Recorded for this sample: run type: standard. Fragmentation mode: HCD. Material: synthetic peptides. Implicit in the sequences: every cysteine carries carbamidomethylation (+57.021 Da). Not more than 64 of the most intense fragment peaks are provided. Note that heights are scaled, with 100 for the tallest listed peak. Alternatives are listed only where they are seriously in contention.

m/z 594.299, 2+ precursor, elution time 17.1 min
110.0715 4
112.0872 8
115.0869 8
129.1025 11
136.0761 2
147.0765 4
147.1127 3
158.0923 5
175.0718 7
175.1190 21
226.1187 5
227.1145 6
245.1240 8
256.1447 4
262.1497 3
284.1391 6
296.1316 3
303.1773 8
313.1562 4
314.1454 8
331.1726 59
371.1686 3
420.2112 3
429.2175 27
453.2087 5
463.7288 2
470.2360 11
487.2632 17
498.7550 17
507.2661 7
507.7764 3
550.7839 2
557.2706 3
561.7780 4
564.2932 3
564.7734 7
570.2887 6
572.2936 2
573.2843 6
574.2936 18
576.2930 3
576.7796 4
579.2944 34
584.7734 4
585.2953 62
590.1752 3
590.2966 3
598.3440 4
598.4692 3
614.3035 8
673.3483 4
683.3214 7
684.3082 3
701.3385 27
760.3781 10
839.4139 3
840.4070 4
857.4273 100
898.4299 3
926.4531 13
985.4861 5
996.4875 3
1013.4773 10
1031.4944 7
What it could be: {"SSRPWSPQSR": "99%"}
Calculated monoisotopic mass: 1186.5843 Da
Intensity explained: 77%
Stretches of unproven order: P7-Q8
Identified fragments:
110.0715 4 ?
112.0872 8 Imm-R-NH3
115.0869 8 ?
129.1025 11 ?
136.0761 2 ?
147.0765 4 a2
147.1127 3 ?
158.0923 5 y1-NH3
175.0718 7 b2
175.1190 21 y1
226.1187 5 internal PQ
227.1145 6 ?
245.1240 8 y2-NH3
256.1447 4 internal PW-CO
262.1497 3 y2
284.1391 6 internal PW
296.1316 3 ?
303.1773 8 a3
313.1562 4 ?
314.1454 8 b3-NH3
331.1726 59 b3
371.1686 3 internal PWS
420.2112 3 y7-H2O^2
429.2175 27 y7^2
453.2087 5 ?
463.7288 2 b8^2
470.2360 11 y4-NH3
487.2632 17 y4
498.7550 17 y8-NH3^2
507.2661 7 y8^2
507.7764 3 ?
550.7839 2 y9^2
557.2706 3 y5-NH3
561.7780 4 ?
564.2932 3 ?
564.7734 7 ?
570.2887 6 ?
572.2936 2 ?
573.2843 6 ?
574.2936 18 y5
576.2930 3 ?
576.7796 4 ?
579.2944 34 ?
584.7734 4 ?
585.2953 62 p-H2O^2
590.1752 3 ?
590.2966 3 ?
598.3440 4 ?
598.4692 3 ?
614.3035 8 b5
673.3483 4 ?
683.3214 7 b6-H2O
684.3082 3 b6-NH3
701.3385 27 b6
760.3781 10 y6
839.4139 3 y7-H2O
840.4070 4 y7-NH3
857.4273 100 y7
898.4299 3 ?
926.4531 13 b8
985.4861 5 a9
996.4875 3 ?
1013.4773 10 b9
1031.4944 7 ?